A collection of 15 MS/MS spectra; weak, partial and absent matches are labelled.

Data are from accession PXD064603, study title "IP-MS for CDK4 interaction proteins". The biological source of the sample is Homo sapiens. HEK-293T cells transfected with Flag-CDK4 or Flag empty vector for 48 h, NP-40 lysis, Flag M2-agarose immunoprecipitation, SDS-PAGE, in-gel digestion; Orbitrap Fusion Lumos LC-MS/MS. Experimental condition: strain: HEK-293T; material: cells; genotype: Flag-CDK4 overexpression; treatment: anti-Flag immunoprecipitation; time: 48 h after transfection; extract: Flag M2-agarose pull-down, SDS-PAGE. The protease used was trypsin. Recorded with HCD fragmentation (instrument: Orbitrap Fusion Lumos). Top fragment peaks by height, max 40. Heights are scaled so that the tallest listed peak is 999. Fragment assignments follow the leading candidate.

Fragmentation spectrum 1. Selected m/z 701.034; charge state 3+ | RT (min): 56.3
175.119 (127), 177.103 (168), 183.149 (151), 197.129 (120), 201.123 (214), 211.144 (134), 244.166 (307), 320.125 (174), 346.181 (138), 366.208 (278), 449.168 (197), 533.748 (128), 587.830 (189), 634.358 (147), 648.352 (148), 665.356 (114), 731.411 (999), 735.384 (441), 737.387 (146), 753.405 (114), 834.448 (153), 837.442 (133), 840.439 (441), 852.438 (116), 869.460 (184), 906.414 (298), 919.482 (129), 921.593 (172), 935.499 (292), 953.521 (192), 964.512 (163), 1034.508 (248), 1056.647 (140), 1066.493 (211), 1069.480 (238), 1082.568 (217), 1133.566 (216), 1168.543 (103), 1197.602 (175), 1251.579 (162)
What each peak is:
m/z 634.358: y6
m/z 731.411: y7 +P
m/z 366.208: y7++
m/z 919.482: y9 +GM
m/z 1034.508: y10 +D
m/z 1133.566: y11 +V
m/z 869.460: b8
m/z 197.129: b2-H2O
m/z 852.438: b8-NH3
Best candidate: ITINPGC[Propionamide]VVVDGMPPGVSFK, 0.35; something unlisted, 0.65

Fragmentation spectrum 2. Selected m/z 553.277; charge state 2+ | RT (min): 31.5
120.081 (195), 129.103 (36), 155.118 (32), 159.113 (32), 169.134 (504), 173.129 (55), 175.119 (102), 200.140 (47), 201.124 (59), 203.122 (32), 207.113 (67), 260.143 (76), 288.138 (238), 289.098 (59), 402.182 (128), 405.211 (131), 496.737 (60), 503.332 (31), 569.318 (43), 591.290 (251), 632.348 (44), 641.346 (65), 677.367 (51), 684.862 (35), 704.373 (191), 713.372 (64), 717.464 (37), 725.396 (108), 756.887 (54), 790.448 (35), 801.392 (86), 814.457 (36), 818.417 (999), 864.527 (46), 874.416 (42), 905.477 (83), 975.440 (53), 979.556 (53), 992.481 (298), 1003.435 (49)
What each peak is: -
Best candidate: none found

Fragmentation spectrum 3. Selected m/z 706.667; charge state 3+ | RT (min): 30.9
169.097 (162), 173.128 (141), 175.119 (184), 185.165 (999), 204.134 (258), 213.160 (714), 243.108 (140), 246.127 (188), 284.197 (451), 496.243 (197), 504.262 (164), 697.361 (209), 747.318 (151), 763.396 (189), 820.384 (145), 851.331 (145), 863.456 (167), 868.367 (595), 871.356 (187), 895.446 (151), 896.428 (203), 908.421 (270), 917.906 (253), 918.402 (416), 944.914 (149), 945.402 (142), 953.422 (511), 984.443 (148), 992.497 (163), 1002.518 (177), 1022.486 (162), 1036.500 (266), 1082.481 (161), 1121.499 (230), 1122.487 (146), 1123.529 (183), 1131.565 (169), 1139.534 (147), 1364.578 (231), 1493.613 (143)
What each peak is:
m/z 496.243: y3 +YE[Carbamidomethyl]K
m/z 871.356: y6 +MED
m/z 984.443: y7 +L
m/z 1121.499: y8 +H
m/z 1364.578: y10 +NE
m/z 1493.613: y11 +E
m/z 747.318: y11++
m/z 868.367: y13++ +NQ
m/z 917.906: y14++ +V
m/z 953.422: y15++ +A
m/z 213.160: b2 +VL
m/z 284.197: b3 +A
m/z 944.914: y15-NH3++
m/z 185.165: a2
m/z 243.108: internal-NQ
m/z 918.402: y14++ 13C
Best candidate: VLAVNQENEHLMEDYE[Carbamidomethyl]K, 0.40; VLAVNQENEHLMEDYEK[Carbamidomethyl], 0.25; something unlisted, 0.35
These differ only in where the modification sits.

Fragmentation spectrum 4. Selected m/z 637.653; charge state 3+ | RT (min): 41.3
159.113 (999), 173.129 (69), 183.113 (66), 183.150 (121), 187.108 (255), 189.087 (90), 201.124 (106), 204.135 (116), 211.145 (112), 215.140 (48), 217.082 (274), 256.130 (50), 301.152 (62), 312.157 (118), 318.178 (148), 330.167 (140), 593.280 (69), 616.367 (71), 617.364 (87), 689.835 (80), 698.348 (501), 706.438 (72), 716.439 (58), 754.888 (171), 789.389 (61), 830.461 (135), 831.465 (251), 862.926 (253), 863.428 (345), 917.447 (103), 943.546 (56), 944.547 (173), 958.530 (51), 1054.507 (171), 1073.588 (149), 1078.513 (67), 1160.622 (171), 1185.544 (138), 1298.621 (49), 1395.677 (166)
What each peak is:
m/z 204.135: y2 +GK
m/z 318.178: y3 +N
m/z 789.389: y6 +D[Carbamidomethyl]WL
m/z 917.447: y7 +Q
m/z 1054.507: y8 +H
m/z 1185.544: y9 +M
m/z 593.280: y9++
m/z 1298.621: y10 +I
m/z 1395.677: y11 +P
m/z 698.348: y11++
m/z 754.888: y12++ +L
m/z 862.926: y14++ +SE
m/z 187.108: b2 +SV
m/z 301.152: y3-NH3
m/z 689.835: y11-NH3++
m/z 256.130: b3-H2O
m/z 159.113: a2
m/z 183.150: internal-LP-CO
m/z 189.087: internal-SE-CO
m/z 211.145: internal-LP
m/z 217.082: internal-SE
m/z 312.157: internal-SEL-H2O
m/z 330.167: internal-SEL
m/z 863.428: y14++ 13C
Best candidate: SVSELPIMHQD[Carbamidomethyl]WLNGK, 0.70; something unlisted, 0.30

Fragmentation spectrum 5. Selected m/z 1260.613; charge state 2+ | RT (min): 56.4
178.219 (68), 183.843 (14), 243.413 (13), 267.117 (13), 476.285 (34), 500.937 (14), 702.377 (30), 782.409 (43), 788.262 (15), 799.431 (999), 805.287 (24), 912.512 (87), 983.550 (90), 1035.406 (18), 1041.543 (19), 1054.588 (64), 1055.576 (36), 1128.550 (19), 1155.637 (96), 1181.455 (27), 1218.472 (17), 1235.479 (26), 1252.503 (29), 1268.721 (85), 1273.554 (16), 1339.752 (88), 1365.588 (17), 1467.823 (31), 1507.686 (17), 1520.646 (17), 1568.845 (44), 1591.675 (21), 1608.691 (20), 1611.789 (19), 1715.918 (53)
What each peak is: -
Best candidate: not identified

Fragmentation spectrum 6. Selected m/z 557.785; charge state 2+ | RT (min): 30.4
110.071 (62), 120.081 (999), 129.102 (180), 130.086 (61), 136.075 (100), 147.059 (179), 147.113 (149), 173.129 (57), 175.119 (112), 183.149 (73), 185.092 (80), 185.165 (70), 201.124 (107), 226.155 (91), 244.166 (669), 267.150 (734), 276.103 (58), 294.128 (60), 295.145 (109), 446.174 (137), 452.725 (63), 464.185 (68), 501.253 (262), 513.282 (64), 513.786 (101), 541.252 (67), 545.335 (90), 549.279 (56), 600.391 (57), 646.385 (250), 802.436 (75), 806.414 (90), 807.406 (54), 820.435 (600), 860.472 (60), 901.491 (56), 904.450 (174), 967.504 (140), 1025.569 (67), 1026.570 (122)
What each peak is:
m/z 147.113: y1 +K
m/z 244.166: y2 +P
m/z 545.335: y5 +TSI
m/z 646.385: y6 +T
m/z 820.435: y7 +C[Propionamide]
m/z 967.504: y8 +F
m/z 295.145: b2 +FF
m/z 129.102: y1-H2O
m/z 130.086: y1-NH3
m/z 226.155: y2-H2O
m/z 802.436: y7-H2O
m/z 267.150: a2
m/z 549.279: parent-NH3++
m/z 173.129: internal-SI-CO
m/z 201.124: internal-SI
m/z 276.103: internal-C[Propionamide]T
m/z 464.185: internal-C[Propionamide]TTS
m/z 120.081: imm F
Best candidate: FFC[Propionamide]TTSIPK, 0.90
Matched intensity: 68%
From protein: C2 domain-containing protein 5 (C2CD5, Q86YS7)
Residues: 146-154

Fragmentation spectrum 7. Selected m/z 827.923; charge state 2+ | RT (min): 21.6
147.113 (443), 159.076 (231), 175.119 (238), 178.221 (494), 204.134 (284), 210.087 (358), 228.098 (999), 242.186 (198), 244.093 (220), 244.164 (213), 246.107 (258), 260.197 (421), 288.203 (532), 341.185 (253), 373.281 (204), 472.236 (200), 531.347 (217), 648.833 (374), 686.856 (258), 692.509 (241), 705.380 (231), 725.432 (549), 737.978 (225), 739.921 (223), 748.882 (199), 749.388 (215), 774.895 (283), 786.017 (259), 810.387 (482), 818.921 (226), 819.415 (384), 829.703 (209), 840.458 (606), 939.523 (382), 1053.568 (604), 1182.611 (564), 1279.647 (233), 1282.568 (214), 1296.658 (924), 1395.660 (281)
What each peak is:
m/z 147.113: y1 +K
m/z 260.197: y2 +L
m/z 373.281: y3 +L
m/z 531.347: y5 +SA
m/z 725.432: y6 +H[Carbamidomethyl]
m/z 840.458: y7 +D
m/z 939.523: y8 +V
m/z 1053.568: y9 +N
m/z 1182.611: y10 +E
m/z 1296.658: y11 +N
m/z 648.833: y11++
m/z 705.380: y12++ +L
m/z 748.882: y13++ +S
m/z 159.076: b2 +AS
m/z 246.107: b3 +S
m/z 1282.568: b12
m/z 1395.660: b13 +L
m/z 242.186: y2-H2O
m/z 1279.647: y11-NH3
m/z 228.098: b3-H2O
m/z 341.185: b4-H2O
m/z 818.921: parent-H2O++
m/z 819.415: parent-NH3++
m/z 244.093: internal-NE
m/z 749.388: y13++ 13C
Best candidate: ASSLNENVDH[Carbamidomethyl]SALLK, 0.75; something unlisted, 0.25

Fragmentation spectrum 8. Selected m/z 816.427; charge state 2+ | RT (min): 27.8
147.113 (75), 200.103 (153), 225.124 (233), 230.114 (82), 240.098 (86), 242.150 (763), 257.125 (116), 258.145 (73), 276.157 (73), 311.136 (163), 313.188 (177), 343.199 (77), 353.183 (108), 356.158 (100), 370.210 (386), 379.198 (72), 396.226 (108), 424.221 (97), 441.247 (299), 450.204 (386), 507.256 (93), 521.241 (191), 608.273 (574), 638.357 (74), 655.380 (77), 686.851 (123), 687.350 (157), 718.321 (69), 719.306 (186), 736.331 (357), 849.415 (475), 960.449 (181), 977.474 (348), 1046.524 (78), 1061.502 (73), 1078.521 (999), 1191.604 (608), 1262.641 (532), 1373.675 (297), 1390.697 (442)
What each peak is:
m/z 147.113: y1 +K
m/z 276.157: y2 +E
m/z 450.204: y3 +C[Propionamide]
m/z 521.241: y4 +A
m/z 608.273: y5 +S
m/z 736.331: y6 +Q
m/z 849.415: y7 +L
m/z 977.474: y8 +Q
m/z 1078.521: y9 +T
m/z 1191.604: y10 +L
m/z 1262.641: y11 +A
m/z 1390.697: y12 +Q
m/z 242.150: b2 +LQ
m/z 370.210: b3 +Q
m/z 441.247: b4 +A
m/z 655.380: b6 +LT
m/z 258.145: y2-H2O
m/z 718.321: y6-H2O
m/z 719.306: y6-NH3
m/z 960.449: y8-NH3
m/z 1061.502: y9-NH3
m/z 1373.675: y12-NH3
m/z 686.851: y12-H2O++
m/z 225.124: b2-NH3
m/z 353.183: b3-NH3
m/z 424.221: b4-NH3
m/z 638.357: b6-NH3
m/z 200.103: internal-QA
m/z 230.114: internal-TQ
m/z 257.125: internal-QQ
m/z 313.188: internal-QAL
m/z 343.199: internal-LTQ
m/z 687.350: y12-H2O++ 13C
Best candidate: LQQALTQLQSAC[Propionamide]EK, 0.90
Matched intensity: 93%
From protein: Angiomotin-like protein 1 (AMOTL1, Q8IY63)
Residues: 612-625

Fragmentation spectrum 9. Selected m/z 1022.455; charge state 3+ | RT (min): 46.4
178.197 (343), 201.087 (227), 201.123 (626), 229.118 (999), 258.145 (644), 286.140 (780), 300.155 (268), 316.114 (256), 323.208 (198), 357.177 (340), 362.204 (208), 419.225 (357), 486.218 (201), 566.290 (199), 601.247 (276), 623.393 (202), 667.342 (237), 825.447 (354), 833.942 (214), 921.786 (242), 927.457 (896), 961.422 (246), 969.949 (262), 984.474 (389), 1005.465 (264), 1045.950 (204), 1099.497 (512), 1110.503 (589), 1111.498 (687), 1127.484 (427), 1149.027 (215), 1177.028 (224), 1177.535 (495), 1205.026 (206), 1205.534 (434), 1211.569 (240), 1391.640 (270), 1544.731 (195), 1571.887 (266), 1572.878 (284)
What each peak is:
m/z 362.204: y4
m/z 419.225: y5 +G
m/z 566.290: y6 +F
m/z 667.342: y7 +T
m/z 927.457: y9 +PY
m/z 229.118: b2 +VE
m/z 300.155: b3 +A
m/z 961.422: y16-NH3++
m/z 201.123: a2
m/z 316.114: internal-AED
Best candidate: VEAEDVGVYYC[Carbamidomethyl]M[Oxidation]QQREYPYTFGGGTK with an M+2 precursor, 0.70; VEAEDVGVYYC[Carbamidomethyl]M[Oxidation]Q[Deamidated]QREYPYTFGGGTK with an M+1 precursor, 0.10; VEAEDVGVYYC[Carbamidomethyl]M[Oxidation]QQ[Deamidated]REYPYTFGGGTK with an M+1 precursor, 0.10
Either deamidation, or the instrument picked a heavier isotope.

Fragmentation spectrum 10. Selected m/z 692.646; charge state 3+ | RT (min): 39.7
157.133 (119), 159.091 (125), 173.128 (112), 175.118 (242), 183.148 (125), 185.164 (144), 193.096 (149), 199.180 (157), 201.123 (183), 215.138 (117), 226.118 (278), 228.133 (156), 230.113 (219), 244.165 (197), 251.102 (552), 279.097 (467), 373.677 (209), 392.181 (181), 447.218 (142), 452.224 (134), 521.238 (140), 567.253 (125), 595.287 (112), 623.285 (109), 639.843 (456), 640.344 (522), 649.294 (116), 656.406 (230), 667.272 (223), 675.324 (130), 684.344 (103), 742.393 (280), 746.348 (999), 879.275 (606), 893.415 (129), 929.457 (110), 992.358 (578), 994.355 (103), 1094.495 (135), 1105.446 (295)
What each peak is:
m/z 521.238: y4
m/z 649.294: y5 +Q
m/z 746.348: y6 +P
m/z 373.677: y6++
m/z 893.415: y7 +F
m/z 1094.495: y9 +SN
m/z 201.123: y2-NH3
m/z 157.133: a2
m/z 667.272: internal-PQYYD
Best candidate: IAPQYYDMSNFPQC[Carbamidomethyl]E[Methyl]AK, 0.35; something unlisted, 0.65

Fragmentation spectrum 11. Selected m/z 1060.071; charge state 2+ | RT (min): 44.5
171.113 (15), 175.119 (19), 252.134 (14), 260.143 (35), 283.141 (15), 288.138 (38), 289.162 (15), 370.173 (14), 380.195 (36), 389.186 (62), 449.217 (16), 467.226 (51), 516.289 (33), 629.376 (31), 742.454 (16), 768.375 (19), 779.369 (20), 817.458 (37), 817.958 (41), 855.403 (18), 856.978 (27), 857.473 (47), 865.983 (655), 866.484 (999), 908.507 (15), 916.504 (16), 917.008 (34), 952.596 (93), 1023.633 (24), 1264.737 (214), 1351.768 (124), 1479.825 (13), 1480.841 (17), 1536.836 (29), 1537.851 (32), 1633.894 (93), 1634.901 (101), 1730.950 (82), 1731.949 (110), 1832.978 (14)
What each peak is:
m/z 175.119: y1 +R
m/z 289.162: y2 +N
m/z 516.289: y4 +NI
m/z 629.376: y5 +I
m/z 742.454: y6 +I
m/z 952.596: y8 +PI
m/z 1023.633: y9 +A
m/z 1264.737: y12 +PGS
m/z 1351.768: y13 +S
m/z 1479.825: y14 +Q
m/z 1536.836: y15 +G
m/z 1633.894: y16 +P
m/z 817.458: y16++
m/z 1730.950: y17 +P
m/z 865.983: y17++
m/z 916.504: y18++ +T
m/z 288.138: b2 +C[Propionamide]L
m/z 389.186: b3 +T
m/z 768.375: b7
m/z 855.403: b8 +S
m/z 856.978: y17-H2O++
m/z 857.473: y17-NH3++
m/z 260.143: a2
m/z 252.134: internal-PPG
m/z 283.141: internal-PGQ
m/z 370.173: internal-PGQS
m/z 380.195: internal-PPGQ
m/z 467.226: internal-PPGQS
m/z 817.958: y16++ 13C
m/z 866.484: y17++ 13C
m/z 917.008: y18++ 13C
m/z 1537.851: y15 13C
m/z 1634.901: y16 13C
m/z 1731.949: y17 13C
Best candidate: C[Propionamide]LTPPGQSPGSAPIIININR, 0.75; something unlisted, 0.25

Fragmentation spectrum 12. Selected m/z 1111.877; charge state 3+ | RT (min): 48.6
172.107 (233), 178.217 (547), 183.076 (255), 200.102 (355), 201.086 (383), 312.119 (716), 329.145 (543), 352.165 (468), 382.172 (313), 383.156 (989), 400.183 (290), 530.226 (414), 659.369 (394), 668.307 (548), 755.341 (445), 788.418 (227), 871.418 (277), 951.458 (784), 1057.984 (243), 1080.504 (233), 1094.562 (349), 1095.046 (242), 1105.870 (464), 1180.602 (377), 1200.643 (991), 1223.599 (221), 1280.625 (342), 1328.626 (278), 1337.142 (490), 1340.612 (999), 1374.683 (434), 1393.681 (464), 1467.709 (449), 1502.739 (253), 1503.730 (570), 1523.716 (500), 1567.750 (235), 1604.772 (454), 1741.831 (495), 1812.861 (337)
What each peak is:
m/z 659.369: y7
m/z 788.418: y8 +E
m/z 1200.643: y12
m/z 1095.046: y20++
m/z 1223.599: y22++ +QE
m/z 1280.625: y23++ +N
m/z 1467.709: y26++ +FLN
m/z 1567.750: y28++ +EA
m/z 200.102: b2 +QA
m/z 329.145: b3 +E
m/z 400.183: b4 +A
m/z 1328.626: y24-H2O++
m/z 183.076: b2-NH3
m/z 312.119: b3-NH3
m/z 382.172: b4-H2O
m/z 383.156: b4-NH3
m/z 530.226: b5-NH3
m/z 1502.739: b13-H2O
m/z 172.107: a2
m/z 1105.870: parent-H2O+++
m/z 201.086: internal-AE
Best candidate: QAEAFLNNQEYVLAHT[Formyl]EM[Oxidation]PTTLEGAEAAIK, 0.30; something unlisted, 0.70

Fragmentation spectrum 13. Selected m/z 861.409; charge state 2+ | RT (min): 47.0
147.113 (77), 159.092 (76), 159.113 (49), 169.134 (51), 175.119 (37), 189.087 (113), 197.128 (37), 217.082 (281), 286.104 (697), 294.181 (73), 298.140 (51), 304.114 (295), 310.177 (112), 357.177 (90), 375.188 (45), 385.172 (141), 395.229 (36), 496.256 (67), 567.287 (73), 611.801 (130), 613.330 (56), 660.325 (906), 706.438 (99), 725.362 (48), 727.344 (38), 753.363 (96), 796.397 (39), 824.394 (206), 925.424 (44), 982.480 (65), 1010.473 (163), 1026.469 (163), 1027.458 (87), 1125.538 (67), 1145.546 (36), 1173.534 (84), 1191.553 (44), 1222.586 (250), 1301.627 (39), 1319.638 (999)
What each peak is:
m/z 147.113: y1 +K
m/z 310.177: y2 +Y
m/z 496.256: y3 +W
m/z 567.287: y4 +A
m/z 925.424: y6 +D[Carbamidomethyl]W
m/z 1026.469: y7 +T
m/z 1125.538: y8 +V
m/z 1222.586: y9 +P
m/z 611.801: y9++
m/z 1319.638: y10 +P
m/z 660.325: y10++
m/z 217.082: b2 +SE
m/z 304.114: b3 +S
m/z 1301.627: y10-H2O
m/z 286.104: b3-H2O
m/z 385.172: b4-H2O
m/z 189.087: a2
m/z 169.134: internal-VP-CO
m/z 197.128: internal-VP
m/z 294.181: internal-VPP
m/z 395.229: internal-PPVT
m/z 727.344: internal-PVTD[Carbamidomethyl]WA
m/z 159.092: imm W
Best candidate: SESVPPVTD[Carbamidomethyl]WAWYK, 0.75; something unlisted, 0.25

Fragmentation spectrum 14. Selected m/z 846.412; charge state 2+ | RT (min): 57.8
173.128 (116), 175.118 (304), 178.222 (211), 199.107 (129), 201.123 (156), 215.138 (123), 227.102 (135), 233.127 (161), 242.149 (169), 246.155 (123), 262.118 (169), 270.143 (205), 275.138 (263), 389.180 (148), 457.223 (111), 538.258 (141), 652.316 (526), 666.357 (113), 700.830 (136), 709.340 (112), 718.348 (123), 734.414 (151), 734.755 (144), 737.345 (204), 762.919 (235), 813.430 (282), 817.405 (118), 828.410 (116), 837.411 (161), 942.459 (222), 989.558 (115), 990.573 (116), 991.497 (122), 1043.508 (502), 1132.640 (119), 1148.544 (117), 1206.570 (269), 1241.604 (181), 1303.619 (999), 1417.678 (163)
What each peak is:
m/z 175.118: y1 +R
m/z 538.258: y4 +EFS
m/z 666.357: y5 +K
m/z 813.430: y6 +F
m/z 942.459: y7 +E
m/z 1043.508: y8 +T
m/z 1206.570: y9 +Y
m/z 1303.619: y10 +P
m/z 652.316: y10++
m/z 1417.678: y11 +N
m/z 709.340: y11++
m/z 275.138: b2 +[Formyl]-VF
m/z 389.180: b3 +N
m/z 700.830: y11-NH3++
m/z 837.411: parent-H2O++
m/z 262.118: internal-FN
Best candidate: [Formyl]-VFNPYTEFKEFSR, 0.85; something unlisted, 0.15
Matched intensity: 56%
From protein: EF-hand domain-containing protein D2 (EFHD2, Q96C19)
Residues: 79-91

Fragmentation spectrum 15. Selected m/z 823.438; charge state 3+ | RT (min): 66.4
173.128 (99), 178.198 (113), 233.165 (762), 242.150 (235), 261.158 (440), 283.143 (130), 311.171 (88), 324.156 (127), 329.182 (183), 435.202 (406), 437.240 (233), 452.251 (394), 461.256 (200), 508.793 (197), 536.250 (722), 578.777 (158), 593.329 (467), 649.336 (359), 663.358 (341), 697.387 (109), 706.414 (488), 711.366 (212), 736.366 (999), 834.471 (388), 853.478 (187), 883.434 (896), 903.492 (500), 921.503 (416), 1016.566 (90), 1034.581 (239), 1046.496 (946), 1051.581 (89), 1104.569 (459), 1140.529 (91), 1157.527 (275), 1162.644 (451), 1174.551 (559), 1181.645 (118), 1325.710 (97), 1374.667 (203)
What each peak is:
m/z 435.202: y3 +C[Propionamide]NK
m/z 536.250: y4 +T
m/z 649.336: y5 +I
m/z 736.366: y6 +S
m/z 883.434: y7 +F
m/z 1046.496: y8 +Y
m/z 1174.551: y9 +Q
m/z 1374.667: y11 +SL
m/z 1104.569: y19++
m/z 261.158: b2 +FI
m/z 697.387: b6
m/z 853.478: b8 +GV
m/z 1181.645: b11 +LQS
m/z 1157.527: y9-NH3
m/z 578.777: y9-H2O++
m/z 233.165: a2
m/z 242.150: internal-LQ
m/z 311.171: internal-LQS-H2O
m/z 324.156: internal-PPE
m/z 329.182: internal-LQS
m/z 437.240: internal-IPPE
m/z 593.329: internal-PPEIGV
Best candidate: FIPPEIGVLQSLQYFSITC[Propionamide]NK, 0.70; something unlisted, 0.30